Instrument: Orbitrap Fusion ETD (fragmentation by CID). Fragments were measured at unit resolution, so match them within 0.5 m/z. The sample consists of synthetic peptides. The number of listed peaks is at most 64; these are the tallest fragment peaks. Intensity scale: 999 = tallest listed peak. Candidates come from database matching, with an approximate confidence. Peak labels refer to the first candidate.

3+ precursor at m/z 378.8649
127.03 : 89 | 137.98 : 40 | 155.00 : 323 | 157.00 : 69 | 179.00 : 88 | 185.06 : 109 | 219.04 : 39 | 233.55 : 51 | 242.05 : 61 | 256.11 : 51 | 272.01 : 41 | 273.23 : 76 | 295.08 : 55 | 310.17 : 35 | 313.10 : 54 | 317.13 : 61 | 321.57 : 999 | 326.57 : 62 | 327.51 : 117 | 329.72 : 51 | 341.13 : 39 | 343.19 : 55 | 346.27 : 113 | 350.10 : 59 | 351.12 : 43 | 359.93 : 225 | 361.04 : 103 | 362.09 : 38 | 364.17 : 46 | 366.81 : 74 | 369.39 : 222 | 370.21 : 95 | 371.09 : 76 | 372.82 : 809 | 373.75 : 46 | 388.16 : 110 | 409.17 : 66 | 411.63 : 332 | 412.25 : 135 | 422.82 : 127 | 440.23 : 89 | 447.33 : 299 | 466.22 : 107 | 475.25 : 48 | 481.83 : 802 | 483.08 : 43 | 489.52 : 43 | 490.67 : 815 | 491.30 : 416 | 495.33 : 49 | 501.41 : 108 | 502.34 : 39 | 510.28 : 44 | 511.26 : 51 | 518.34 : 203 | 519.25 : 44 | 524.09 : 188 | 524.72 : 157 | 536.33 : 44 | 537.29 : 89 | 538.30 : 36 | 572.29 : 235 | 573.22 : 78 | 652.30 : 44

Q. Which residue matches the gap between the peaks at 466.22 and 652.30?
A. The spacing of 186.08 matches tryptophan (W), whose residue mass is 186.08.

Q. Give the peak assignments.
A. 127.03 a2; 155.00 b2; 313.10 b4; 359.93 y10³⁺; 372.82 precursor-H2O³⁺; 409.17 y3; 411.63 y7²⁺; 447.33 y8²⁺; 466.22 y4; 490.67 y9²⁺; 652.30 y5

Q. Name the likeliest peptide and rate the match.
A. GPSAGLWGPHR
Conf.: near certain

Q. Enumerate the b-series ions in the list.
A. b2 and b4.

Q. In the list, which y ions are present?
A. y3, y4, y5, y7, y8, y9 and y10.

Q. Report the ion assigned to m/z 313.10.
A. m/z 313.10: b4, the first 4 residues (GPSA), charge 1+.